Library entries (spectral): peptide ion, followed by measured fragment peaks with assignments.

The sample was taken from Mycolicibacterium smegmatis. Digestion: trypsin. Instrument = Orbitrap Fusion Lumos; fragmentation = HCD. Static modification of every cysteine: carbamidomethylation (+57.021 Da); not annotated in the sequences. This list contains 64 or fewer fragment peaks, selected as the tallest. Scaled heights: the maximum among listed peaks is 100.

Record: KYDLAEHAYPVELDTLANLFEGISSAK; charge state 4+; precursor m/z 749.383
[158.080,6]
[158.113,5]
[166.710,5]
[200.139,10] "y2-H2O"
[200.537,6]
[275.353,7]
[297.127,8]
[305.181,10] "y3"
[312.155,9]
[326.169,15] "internal PVE"
[392.212,25] "y4"
[443.242,8]
[464.727,17] "b8++"
[496.009,7]
[546.258,13] "b9++"
[554.279,10] "internal PVELD"
[562.317,48] "y6"
[576.613,12]
[582.951,12]
[644.318,33] "b11++"
[691.358,56] "y7"
[708.839,64] "b12++"
[720.031,15]
[765.381,26] "b13++"
[822.895,54] "b14++"
[838.426,100] "y8"
[864.413,51] "b15-H2O++"
[864.915,73] "b15-H2O++ isotope"
[873.417,55] "b15++"
[929.961,15] "b16++"
[951.507,17] "y9"
[953.510,11]
[965.480,19] "b17++"
[1022.502,14] "b18++"
[1023.504,14]
[1065.552,28] "y10"
[1091.509,31] "b9"
[1119.562,11] "y11-NH3"
[1136.585,23] "y11"
[1569.952,9]
Reliability: 99%

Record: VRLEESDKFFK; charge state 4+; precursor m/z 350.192
[129.102,75] "y1-H2O"
[130.049,6]
[130.086,32] "y1-NH3"
[147.112,35] "y1"
[185.102,8]
[197.128,9]
[226.118,16]
[239.149,100] "b2-NH3"
[256.176,55] "b2"
[267.148,11]
[270.191,15] "internal RL"
[294.180,30] "y2"
[341.265,10] "a3"
[369.259,15] "b3"
[371.239,14]
[386.204,14] "y6++"
[399.233,21] "internal RLE"
[441.247,28] "y3"
[441.719,10] "y7-H2O++"
[470.306,10] "a4"
[478.227,9] "internal SDKF"
[494.246,9]
[498.301,18] "b4"
[506.240,6] "y8-H2O++"
[528.275,11] "internal RLEE"
[569.342,11] "y4"
[571.248,10]
[589.259,11]
[597.298,5]
[615.306,3]
[625.295,4]
[627.343,3] "b5"
[682.279,2]
[684.368,7] "y5"
[700.290,6]
[712.323,6]
[718.302,5]
[730.333,10]
[771.398,6] "y6"
[829.401,1] "b7"
[837.372,1]
[840.416,2]
[858.426,3]
[882.429,1] "y7-H2O"
[900.442,1] "y7"
Reliability: 99%